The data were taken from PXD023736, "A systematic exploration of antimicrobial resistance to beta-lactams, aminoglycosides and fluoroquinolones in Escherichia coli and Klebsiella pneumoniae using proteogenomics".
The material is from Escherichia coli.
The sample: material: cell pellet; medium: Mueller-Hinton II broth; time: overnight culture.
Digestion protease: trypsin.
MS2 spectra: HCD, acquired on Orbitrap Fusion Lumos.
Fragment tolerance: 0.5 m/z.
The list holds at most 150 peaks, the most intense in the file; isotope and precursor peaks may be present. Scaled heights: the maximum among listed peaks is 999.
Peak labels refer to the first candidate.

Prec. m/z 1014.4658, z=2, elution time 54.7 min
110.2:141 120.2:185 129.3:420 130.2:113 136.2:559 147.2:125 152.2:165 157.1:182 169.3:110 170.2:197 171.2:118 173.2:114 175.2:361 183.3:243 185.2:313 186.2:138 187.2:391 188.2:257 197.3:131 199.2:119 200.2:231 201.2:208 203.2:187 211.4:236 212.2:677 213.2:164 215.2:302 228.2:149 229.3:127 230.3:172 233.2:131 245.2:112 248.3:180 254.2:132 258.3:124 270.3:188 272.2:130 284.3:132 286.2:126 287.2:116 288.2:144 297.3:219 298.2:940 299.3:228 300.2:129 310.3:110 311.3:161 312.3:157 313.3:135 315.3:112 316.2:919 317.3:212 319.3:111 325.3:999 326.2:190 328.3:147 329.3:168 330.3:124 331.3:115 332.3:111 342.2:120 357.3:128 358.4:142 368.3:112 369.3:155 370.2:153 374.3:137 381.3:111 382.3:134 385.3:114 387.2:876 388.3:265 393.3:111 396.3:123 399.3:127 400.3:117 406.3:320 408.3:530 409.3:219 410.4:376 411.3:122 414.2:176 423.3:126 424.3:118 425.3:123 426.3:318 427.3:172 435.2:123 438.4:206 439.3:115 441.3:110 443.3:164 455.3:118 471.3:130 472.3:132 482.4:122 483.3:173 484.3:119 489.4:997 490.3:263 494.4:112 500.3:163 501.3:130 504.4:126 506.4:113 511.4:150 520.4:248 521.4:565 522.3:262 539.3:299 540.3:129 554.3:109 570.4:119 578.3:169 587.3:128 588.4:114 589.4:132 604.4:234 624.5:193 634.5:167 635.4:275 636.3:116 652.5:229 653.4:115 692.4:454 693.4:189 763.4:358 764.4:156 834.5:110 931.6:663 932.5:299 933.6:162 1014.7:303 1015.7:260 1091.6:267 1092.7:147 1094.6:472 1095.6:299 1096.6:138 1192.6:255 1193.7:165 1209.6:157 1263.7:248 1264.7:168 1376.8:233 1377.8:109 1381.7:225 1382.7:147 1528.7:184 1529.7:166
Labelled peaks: y1 (175.2), y3 (331.3), y5 (489.4), y6 (604.4), y8 (834.5), y9 (931.6), y10 (1094.6), y11 (1209.6), y13 (1381.7), y14 (1528.7), b2 (203.2), b3 (316.2), b4 (387.2), b5 (500.3), y1-H2O (157.1), y5-H2O (471.3), y6-NH3 (587.3), b2-H2O (185.2), b3-H2O (298.2), b4-H2O (369.3), b5-H2O (482.4), a3 (288.2), a5 or y5-NH3 (472.3), imm. F (120.2), imm. Y (136.2), b4 isotope (388.3), y5 isotope (490.3), y9 isotope (932.5), y10 isotope (1095.6), y13 isotope (1382.7), y14 isotope (1529.7)
Peptide: DSLAIFGN(deam)DYPTEDGTGVR 90%
Mods: deamidation on N8; Chemical formula: C87H130N22O34; Mass error: +2.5 ppm; Matched intensity: 31%; Source protein: UDP-glucose 4-epimerase (galE, P09147); Protein positions: 213-231; Taxon: Escherichia coli; Precursor neutral mass: 2026.917 Da; Order not fixed by the main ion series: D1-S2, G7-N8, T12-E13, G15-T16, G17-V18